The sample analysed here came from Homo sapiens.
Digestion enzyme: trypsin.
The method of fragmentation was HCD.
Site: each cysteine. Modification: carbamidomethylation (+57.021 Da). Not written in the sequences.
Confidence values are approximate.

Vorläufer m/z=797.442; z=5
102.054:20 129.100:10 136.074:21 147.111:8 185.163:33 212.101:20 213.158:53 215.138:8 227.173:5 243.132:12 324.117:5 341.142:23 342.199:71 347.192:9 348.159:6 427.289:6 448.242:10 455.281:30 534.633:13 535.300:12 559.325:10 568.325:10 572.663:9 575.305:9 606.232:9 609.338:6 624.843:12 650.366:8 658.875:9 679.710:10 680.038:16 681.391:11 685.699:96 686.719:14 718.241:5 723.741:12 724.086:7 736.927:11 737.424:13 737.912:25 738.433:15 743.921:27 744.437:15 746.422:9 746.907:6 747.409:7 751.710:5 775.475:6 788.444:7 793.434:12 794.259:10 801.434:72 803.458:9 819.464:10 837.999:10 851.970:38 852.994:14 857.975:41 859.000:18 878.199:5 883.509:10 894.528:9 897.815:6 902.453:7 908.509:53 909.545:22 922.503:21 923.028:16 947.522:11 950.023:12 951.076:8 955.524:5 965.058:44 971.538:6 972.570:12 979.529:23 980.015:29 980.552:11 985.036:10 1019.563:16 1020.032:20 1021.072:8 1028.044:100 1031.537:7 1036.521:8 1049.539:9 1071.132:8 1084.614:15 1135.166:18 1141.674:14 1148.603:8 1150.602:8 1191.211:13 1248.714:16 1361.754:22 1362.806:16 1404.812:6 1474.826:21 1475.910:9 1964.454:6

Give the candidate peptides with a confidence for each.
VLEIPYKGKDLSM[+15.9949]IVLLPNEIDGLQKLEEKLTAEK (99%)

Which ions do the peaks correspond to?
1028.044: y18 2+
685.699: y18 3+
801.434: y14 2+
342.199: b3
213.158: b2
908.509: b16 2+
965.058: b17 2+
857.975: y15 2+
851.970: b15 2+
185.163: a2
455.281: b4
743.921: y13 2+
979.529: y17 2+
341.142: int PNE
922.503: y16 2+
136.074: Imm-Y
102.054: Imm-E
212.101: int PN
1084.614: y19 2+
534.633: y14 3+
535.300: b14 3+
243.132: int LE
793.434: b14-H2O 2+
947.522: y8
129.100: y1-H2O
568.325: b15 3+
448.242: y4
883.509: b8-NH3
347.192: y3
658.875: y11 2+
147.111: y1
650.366: y11-NH3 2+
215.138: int LT
348.159: int LSM[+15.9949]
427.289: a4
227.173: int LL

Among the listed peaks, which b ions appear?
b2, b3, b4, b14, b15, b16 and b17.

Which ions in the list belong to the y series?
y1, y3, y4, y8, y11, y13, y14, y15, y16, y17, y18 and y19.

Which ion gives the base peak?
Peak m/z 1028.044 -> y18 2+: the last 18 residues (PNEIDGLQKLEEKLTAEK), charge 2+.

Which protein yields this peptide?
Serpin B3 (SERPINB3, P29508), residues 231 to 265 (shared; other genes: 1).